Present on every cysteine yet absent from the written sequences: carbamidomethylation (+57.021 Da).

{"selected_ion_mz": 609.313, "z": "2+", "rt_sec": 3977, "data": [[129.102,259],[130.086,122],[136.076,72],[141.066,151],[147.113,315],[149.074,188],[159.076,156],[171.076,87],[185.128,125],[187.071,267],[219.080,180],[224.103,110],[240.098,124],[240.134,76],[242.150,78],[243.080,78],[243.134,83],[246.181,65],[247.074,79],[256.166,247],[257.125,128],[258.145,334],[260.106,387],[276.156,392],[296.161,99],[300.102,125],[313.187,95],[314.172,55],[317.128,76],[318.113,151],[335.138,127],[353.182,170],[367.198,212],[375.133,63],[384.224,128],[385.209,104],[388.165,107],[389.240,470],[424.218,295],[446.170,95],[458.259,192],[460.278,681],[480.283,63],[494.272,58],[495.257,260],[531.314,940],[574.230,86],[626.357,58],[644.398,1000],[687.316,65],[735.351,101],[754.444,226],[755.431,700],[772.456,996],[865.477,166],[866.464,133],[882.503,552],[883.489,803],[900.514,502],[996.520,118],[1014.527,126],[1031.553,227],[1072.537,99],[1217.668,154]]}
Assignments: no assignments
Putative IDs: not identified
Neutral mass: 1216.611 Da

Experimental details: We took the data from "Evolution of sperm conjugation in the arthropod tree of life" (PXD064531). Recorded for this sample: organism: Cuerna striata; material: spermatostyles (pooled from several males); extract: SDS-PAGE gel slice, in-gel tryptic digest; fraction: gel slice 2. Protein digestion was performed with trypsin. The mass spectrometer used for acquisition was Orbitrap Fusion Lumos.